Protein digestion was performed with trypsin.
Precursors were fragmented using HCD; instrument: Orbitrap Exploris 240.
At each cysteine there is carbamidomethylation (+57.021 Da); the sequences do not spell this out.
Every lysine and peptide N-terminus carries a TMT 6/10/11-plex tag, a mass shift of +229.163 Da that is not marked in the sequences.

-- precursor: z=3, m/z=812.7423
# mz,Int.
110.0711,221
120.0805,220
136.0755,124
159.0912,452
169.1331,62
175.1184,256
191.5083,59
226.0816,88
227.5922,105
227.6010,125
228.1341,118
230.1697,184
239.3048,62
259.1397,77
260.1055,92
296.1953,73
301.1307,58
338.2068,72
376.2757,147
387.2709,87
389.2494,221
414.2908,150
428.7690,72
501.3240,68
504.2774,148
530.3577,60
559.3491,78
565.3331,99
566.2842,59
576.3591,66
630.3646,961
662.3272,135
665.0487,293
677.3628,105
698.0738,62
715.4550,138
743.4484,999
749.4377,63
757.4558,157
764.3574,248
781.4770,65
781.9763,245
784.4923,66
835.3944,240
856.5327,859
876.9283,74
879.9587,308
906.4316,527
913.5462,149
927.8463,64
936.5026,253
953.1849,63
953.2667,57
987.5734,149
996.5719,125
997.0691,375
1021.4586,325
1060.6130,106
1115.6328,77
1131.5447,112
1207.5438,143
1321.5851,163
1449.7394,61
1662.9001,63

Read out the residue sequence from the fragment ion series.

Precursor m/z 812.7423 at 3+ works out to 2435.205 Da neutral mass.

y series, C-terminal end first, starting from the mass of water plus a proton (19.018):
y1 175.1184: +156.1006 = R
y3 389.2494: +214.1310 = a gap that could be L/I + T
y4 504.2774: +115.0280 = D
y6 764.3574: +260.0800 = a gap that could be E + M
y7 835.3944: +71.0370 = A
y8 906.4316: +71.0372 = A
y9 1021.4586: +115.0270 = D
y10 1207.5438: +186.0852 = W
y11 1321.5851: +114.0413 = N
Interval from the last y ion to the full peptide (MH+): 1114.63 = residues left unassigned

b ions read from the N-terminal end; the starting point is a proton (1.007):
b2 414.2908: +413.2835 = a gap that could be A + L/I, after taking off the terminal +229.16
b3 501.3240: +87.0332 = S
b4 630.3646: +129.0406 = E
b5 743.4484: +113.0838 = L/I
b6 856.5327: +113.0843 = L/I
b7 987.5734: +131.0407 = M
b8 1115.6328: +128.0594 = Q

That gives [gap 413.2835]SELLMQNWDAA[gap 260.0800]D[gap 214.1310]R; these steps do not settle the rest. L = Leu or Ile.

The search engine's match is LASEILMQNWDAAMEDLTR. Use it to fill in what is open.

413.2835 Da is [TMT6plex]-LA, whose residues add up to 413.284.
260.0800 Da is ME, whose residues add up to 260.083.
214.1310 Da is LT, whose residues add up to 214.132.
The peptide's calculated mass is 2435.203 Da.

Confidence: 0.99
Fragment annotation: y1 = 175.1184 | y3 = 389.2494 | y4 = 504.2774 | y6 = 764.3574 | y7 = 835.3944 | y8 = 906.4316 | y9 = 1021.4586 | y10 = 1207.5438 | y11 = 1321.5851 | b2 = 414.2908 | b3 = 501.3240 | b4 = 630.3646 | b5 = 743.4484 | b6 = 856.5327 | b7 = 987.5734 | b8 = 1115.6328 | y2-17 = 259.1397 | a5 = 715.4550 | internal-MQ = 260.1055 | internal-NW = 301.1307 | Imm-W = 159.0912 | tag ion = 230.1697